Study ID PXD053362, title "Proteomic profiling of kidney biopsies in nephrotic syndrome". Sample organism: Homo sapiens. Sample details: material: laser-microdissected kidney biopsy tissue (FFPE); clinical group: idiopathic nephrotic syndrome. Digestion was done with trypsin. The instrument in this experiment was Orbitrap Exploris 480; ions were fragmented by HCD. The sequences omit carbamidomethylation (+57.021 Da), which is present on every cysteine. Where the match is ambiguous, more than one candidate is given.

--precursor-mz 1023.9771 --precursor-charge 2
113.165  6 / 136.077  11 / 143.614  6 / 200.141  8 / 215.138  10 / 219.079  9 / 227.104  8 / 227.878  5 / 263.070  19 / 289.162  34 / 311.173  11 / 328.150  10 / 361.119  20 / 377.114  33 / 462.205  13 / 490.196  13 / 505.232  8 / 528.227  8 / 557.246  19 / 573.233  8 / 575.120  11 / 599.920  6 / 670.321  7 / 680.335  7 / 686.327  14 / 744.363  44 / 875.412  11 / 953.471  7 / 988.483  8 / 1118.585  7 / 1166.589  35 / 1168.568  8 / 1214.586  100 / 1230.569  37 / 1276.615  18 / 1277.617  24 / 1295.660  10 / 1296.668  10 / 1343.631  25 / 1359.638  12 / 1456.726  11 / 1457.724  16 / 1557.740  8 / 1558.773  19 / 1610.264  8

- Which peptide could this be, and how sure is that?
  DM(+15.99)NLTLEPEIMPAATDNR
Certainty: almost certain
Other possibilities: none

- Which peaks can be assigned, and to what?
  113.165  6 unknown / 136.077  11 unknown / 143.614  6 unknown / 200.141  8 unknown / 215.138  10 int LT / 219.079  9 unknown / 227.104  8 int EP / 227.878  5 unknown / 263.070  19 b2 / 289.162  34 y2 / 311.173  11 unknown / 328.150  10 unknown / 361.119  20 unknown / 377.114  33 b3 / 462.205  13 a4 / 490.196  13 b4 / 505.232  8 y4 / 528.227  8 unknown / 557.246  19 unknown / 573.233  8 b5-H2O / 575.120  11 unknown / 599.920  6 unknown / 670.321  7 unknown / 680.335  7 unknown / 686.327  14 b6-H2O / 744.363  44 y7 / 875.412  11 y8 / 953.471  7 unknown / 988.483  8 y9 / 1118.585  7 unknown / 1166.589  35 unknown / 1168.568  8 unknown / 1214.586  100 y11 / 1230.569  37 unknown / 1276.615  18 unknown / 1277.617  24 unknown / 1295.660  10 unknown / 1296.668  10 unknown / 1343.631  25 y12 / 1359.638  12 unknown / 1456.726  11 y13 / 1457.724  16 y13 isotope / 1557.740  8 y14 / 1558.773  19 unknown / 1610.264  8 unknown

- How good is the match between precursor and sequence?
  The theoretical value, m/z 1023.9772, yields a relative error of -0.1 ppm.

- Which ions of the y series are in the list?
  y2, y4, y7, y8, y9, y11, y12, y13 and y14.